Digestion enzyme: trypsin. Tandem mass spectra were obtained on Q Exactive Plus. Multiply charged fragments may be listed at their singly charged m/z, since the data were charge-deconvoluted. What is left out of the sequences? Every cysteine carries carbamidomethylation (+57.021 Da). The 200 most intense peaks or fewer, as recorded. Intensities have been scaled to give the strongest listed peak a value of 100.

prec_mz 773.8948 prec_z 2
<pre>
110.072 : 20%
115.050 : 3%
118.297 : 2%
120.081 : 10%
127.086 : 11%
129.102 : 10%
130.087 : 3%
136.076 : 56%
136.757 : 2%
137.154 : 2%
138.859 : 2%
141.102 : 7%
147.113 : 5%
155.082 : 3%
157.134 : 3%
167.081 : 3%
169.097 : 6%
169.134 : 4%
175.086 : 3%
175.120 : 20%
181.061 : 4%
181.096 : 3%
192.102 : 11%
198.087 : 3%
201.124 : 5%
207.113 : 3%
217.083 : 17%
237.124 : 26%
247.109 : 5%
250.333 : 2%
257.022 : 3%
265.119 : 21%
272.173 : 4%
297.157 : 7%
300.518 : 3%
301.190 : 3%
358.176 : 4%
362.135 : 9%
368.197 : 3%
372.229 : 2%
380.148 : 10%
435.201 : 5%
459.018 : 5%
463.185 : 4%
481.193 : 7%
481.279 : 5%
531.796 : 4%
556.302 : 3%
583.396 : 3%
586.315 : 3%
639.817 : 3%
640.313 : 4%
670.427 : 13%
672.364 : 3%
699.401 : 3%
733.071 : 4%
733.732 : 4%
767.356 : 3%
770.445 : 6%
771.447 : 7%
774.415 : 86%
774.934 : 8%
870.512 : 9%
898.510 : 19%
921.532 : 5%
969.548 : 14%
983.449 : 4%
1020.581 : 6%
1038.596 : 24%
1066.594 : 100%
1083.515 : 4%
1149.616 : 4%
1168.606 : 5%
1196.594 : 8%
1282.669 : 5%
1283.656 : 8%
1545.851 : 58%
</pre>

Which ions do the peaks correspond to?
y1 = 175.12, y2 = 272.17, y8 = 770.45, y10 = 898.51, y11 = 969.55, y12 = 1066.59, y14 = 1282.67, b2 = 265.12, b3 = 380.15, b4 = 481.19, b2-H2O = 247.11, b3-H2O = 362.14, b4-H2O = 463.19, a2 = 237.12, internal GP-CO = 127.09, internal PA-CO = 141.10, internal GP = 155.08, internal PA = 169.10, internal TD = 217.08, internal PAGA = 297.16, internal PAGAAL = 481.28, Imm-Y = 136.08

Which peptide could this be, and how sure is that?
YTDTPAGAALVSAGPR
P(correct): 99%

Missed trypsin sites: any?
Missed sites: 0.

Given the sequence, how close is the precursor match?
Theory gives m/z 773.8966; the error is then -2.4 ppm.

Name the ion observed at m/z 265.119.
The m/z 265.119 peak is b2, meaning the first 2 residues (YT), charge 1+.